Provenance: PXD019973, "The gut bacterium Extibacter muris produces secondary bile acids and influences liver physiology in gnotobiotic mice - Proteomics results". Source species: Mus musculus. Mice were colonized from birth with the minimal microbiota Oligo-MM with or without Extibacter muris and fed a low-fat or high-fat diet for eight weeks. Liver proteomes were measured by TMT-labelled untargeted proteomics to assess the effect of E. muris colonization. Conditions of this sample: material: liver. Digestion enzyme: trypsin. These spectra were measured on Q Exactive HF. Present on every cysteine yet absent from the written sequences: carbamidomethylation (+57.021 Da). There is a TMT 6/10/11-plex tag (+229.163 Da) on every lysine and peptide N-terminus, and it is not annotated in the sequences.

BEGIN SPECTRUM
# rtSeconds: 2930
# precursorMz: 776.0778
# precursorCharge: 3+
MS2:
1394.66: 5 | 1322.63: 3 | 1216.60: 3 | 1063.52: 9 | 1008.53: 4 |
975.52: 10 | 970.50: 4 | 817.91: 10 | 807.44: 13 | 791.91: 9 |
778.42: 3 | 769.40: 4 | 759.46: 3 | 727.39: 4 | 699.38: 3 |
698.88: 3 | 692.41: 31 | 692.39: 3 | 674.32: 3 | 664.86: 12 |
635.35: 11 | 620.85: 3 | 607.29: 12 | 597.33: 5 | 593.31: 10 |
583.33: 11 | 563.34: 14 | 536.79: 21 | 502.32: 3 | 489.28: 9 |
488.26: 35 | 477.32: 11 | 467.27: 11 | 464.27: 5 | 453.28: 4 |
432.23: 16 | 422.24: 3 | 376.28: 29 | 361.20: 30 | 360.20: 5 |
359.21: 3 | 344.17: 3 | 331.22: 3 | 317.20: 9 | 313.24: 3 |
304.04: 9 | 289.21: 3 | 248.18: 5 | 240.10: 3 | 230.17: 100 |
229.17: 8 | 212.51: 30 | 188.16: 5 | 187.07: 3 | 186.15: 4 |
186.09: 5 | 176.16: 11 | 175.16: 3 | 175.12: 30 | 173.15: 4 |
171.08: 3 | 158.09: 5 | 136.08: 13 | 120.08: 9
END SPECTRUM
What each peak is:
376.28: y1 +K
477.32: y2 +T
692.41: y4 +SQ
807.44: y5 +N(deam)
970.50: y6 +Y
317.20: b1 +S
432.23: b2 +D
467.27: b5 2+ +SGK
597.33: b7 2+ +PY
817.91: b10 2+ +YYN(deam)
289.21: a1
502.32: internal-SGK
136.08: imm(Y)
230.17: whole tag
Sequences that fit:
1. SDSGKPYYYN(deam)SQTK: 99%
Formula: C96[13C]12H163N20[15N]3O33
Calculated monoisotopic mass: 2325.2097 Da
Precursor error: +0.8 ppm
Backbone bonds with an ion: 9 of 13
From protein: Pre-mRNA-processing factor 40 homolog A (Prpf40a, Q9R1C7)
Position in protein: 192-205
Protein's organism: Mus musculus
Measured neutral mass: 2325.212 Da
Residues whose order the peaks leave open: S3-K5, P6-Y7, S11-Q12